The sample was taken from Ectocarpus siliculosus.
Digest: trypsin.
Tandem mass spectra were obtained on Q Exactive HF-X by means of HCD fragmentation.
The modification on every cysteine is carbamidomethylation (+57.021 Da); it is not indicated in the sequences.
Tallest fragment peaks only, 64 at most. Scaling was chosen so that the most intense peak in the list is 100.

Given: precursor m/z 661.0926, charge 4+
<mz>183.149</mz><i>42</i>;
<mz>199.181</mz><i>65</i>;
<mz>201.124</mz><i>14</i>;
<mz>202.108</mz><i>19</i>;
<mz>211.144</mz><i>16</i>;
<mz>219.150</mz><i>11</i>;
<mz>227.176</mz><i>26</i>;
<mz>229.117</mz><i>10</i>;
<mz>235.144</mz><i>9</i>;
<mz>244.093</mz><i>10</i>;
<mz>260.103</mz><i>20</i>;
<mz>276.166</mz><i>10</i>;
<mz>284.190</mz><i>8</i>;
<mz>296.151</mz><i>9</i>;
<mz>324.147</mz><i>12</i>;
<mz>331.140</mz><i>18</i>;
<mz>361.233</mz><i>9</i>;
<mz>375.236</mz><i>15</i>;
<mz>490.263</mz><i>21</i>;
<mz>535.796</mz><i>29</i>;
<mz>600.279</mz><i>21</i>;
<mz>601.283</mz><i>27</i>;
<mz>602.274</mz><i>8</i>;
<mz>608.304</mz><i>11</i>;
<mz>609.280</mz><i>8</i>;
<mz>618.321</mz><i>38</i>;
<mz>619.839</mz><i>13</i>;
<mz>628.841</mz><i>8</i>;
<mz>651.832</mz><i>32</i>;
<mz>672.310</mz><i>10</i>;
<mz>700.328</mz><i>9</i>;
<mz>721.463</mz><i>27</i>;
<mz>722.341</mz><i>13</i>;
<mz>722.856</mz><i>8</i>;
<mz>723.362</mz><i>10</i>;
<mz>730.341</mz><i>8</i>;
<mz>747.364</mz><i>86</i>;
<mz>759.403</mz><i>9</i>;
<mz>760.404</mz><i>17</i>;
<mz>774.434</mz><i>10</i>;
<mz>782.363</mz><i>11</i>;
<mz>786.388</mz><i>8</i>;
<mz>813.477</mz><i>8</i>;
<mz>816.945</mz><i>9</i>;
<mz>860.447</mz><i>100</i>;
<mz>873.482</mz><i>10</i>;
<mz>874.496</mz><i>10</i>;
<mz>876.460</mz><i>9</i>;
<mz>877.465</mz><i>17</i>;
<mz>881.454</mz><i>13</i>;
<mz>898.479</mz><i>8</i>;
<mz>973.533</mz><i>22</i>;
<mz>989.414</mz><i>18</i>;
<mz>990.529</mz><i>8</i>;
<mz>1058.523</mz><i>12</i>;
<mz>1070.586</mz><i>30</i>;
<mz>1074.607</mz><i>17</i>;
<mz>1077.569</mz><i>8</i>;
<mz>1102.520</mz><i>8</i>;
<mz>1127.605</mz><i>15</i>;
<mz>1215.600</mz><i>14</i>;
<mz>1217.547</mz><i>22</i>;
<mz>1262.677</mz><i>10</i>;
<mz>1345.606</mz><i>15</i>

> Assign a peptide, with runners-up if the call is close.
IIGATAHYATTDLDAGPIIEQDVTR
How sure: 99%

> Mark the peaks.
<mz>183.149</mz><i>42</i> internal-PI-CO;
<mz>199.181</mz><i>65</i> a2;
<mz>201.124</mz><i>14</i> internal-VT;
<mz>202.108</mz><i>19</i> n/a;
<mz>211.144</mz><i>16</i> internal-PI;
<mz>219.150</mz><i>11</i> n/a;
<mz>227.176</mz><i>26</i> b2;
<mz>229.117</mz><i>10</i> internal-DL;
<mz>235.144</mz><i>9</i> n/a;
<mz>244.093</mz><i>10</i> internal-QD;
<mz>260.103</mz><i>20</i> n/a;
<mz>276.166</mz><i>10</i> y2;
<mz>284.190</mz><i>8</i> n/a;
<mz>296.151</mz><i>9</i> n/a;
<mz>324.147</mz><i>12</i> n/a;
<mz>331.140</mz><i>18</i> n/a;
<mz>361.233</mz><i>9</i> n/a;
<mz>375.236</mz><i>15</i> y3;
<mz>490.263</mz><i>21</i> y4;
<mz>535.796</mz><i>29</i> y9(2+);
<mz>600.279</mz><i>21</i> n/a;
<mz>601.283</mz><i>27</i> n/a;
<mz>602.274</mz><i>8</i> n/a;
<mz>608.304</mz><i>11</i> b12(2+);
<mz>609.280</mz><i>8</i> n/a;
<mz>618.321</mz><i>38</i> y5;
<mz>619.839</mz><i>13</i> n/a;
<mz>628.841</mz><i>8</i> n/a;
<mz>651.832</mz><i>32</i> n/a;
<mz>672.310</mz><i>10</i> n/a;
<mz>700.328</mz><i>9</i> n/a;
<mz>721.463</mz><i>27</i> n/a;
<mz>722.341</mz><i>13</i> n/a;
<mz>722.856</mz><i>8</i> n/a;
<mz>723.362</mz><i>10</i> n/a;
<mz>730.341</mz><i>8</i> y6-NH3;
<mz>747.364</mz><i>86</i> y6;
<mz>759.403</mz><i>9</i> n/a;
<mz>760.404</mz><i>17</i> n/a;
<mz>774.434</mz><i>10</i> n/a;
<mz>782.363</mz><i>11</i> n/a;
<mz>786.388</mz><i>8</i> b16(2+);
<mz>813.477</mz><i>8</i> n/a;
<mz>816.945</mz><i>9</i> n/a;
<mz>860.447</mz><i>100</i> y7;
<mz>873.482</mz><i>10</i> n/a;
<mz>874.496</mz><i>10</i> n/a;
<mz>876.460</mz><i>9</i> n/a;
<mz>877.465</mz><i>17</i> n/a;
<mz>881.454</mz><i>13</i> n/a;
<mz>898.479</mz><i>8</i> b9;
<mz>973.533</mz><i>22</i> y8;
<mz>989.414</mz><i>18</i> n/a;
<mz>990.529</mz><i>8</i> n/a;
<mz>1058.523</mz><i>12</i> n/a;
<mz>1070.586</mz><i>30</i> y9;
<mz>1074.607</mz><i>17</i> n/a;
<mz>1077.569</mz><i>8</i> n/a;
<mz>1102.520</mz><i>8</i> n/a;
<mz>1127.605</mz><i>15</i> y10;
<mz>1215.600</mz><i>14</i> b12;
<mz>1217.547</mz><i>22</i> n/a;
<mz>1262.677</mz><i>10</i> n/a;
<mz>1345.606</mz><i>15</i> n/a

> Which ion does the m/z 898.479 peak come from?
The peak at m/z 898.479 belongs to b9, i.e. the first 9 residues (IIGATAHYA), charge 1+.

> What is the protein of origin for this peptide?
ACT domain-containing protein (Esi_0019_0004, D8LH40), residues 269 to 293.

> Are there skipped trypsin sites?
There are none.